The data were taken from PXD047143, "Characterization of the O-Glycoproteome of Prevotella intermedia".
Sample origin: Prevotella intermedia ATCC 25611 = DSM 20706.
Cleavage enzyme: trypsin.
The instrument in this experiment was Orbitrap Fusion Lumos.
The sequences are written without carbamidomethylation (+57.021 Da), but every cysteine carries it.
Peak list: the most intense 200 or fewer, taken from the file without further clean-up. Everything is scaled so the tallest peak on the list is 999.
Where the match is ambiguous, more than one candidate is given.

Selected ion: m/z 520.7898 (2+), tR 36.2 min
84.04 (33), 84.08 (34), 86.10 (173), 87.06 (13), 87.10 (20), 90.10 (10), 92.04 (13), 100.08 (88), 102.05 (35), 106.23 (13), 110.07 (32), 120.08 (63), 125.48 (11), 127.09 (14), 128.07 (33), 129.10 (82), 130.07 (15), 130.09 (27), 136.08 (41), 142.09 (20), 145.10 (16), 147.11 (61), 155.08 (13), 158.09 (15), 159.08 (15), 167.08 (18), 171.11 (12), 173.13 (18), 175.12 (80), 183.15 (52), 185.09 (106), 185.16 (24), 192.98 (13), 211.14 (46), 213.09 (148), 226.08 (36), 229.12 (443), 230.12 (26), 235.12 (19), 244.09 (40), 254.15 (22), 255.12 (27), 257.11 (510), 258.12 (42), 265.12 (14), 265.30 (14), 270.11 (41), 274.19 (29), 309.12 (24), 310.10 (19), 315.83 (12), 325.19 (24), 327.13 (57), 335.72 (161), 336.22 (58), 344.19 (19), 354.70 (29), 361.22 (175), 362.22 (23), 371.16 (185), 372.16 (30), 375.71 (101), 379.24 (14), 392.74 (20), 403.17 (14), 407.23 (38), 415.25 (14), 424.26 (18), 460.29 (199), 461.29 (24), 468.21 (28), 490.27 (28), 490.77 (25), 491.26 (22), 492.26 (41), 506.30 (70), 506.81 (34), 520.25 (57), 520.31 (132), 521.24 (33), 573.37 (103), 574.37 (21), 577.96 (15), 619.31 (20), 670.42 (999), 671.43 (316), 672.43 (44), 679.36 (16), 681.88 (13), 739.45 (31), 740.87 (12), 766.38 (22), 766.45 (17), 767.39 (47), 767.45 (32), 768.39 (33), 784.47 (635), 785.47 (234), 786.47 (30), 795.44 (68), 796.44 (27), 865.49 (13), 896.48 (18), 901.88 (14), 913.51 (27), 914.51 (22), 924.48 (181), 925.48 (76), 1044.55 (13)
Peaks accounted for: 175.12 y1 +R | 274.19 y2 +V | 361.22 y3 +S | 460.29 y4 +V | 573.37 y5 +L | 670.42 y6 +P | 335.72 y6 2+ | 784.47 y7 +N | 392.74 y7 2+ | 913.51 y8 +E | 128.07 b1 +[Delta:H(2)C(2)]-T | 257.11 b2 +E | 371.16 b3 +N | 468.21 b4 +P | 158.09 y1-NH3 | 344.19 y3-NH3 | 766.45 y7-H2O | 767.45 y7-NH3 | 896.48 y8-NH3 | 100.08 a1 | 229.12 a2 | 183.15 internal PL-CO | 211.14 internal PL | 226.08 internal EN-H2O | 244.09 internal EN | 325.19 internal NPL | 424.26 internal NPLV | 84.04 immonium E-H2O | 86.10 immonium L/I | 87.06 immonium N | 102.05 immonium E | 87.10 immonium L/I isotope | 230.12 a2 isotope | 258.12 b2 isotope | 336.22 y6 2+ isotope | 362.22 y3 isotope | 372.16 b3 isotope | 461.29 y4 isotope | 574.37 y5 isotope | 671.43 y6 isotope | 672.43 y6 2nd isotope | 785.47 y7 isotope | 786.47 y7 2nd isotope | 914.51 y8 isotope
Proposed peptides:
1. [Delta:H(2)C(2)]-TENPLVSVR, 70%
2. another sequence or form, 30%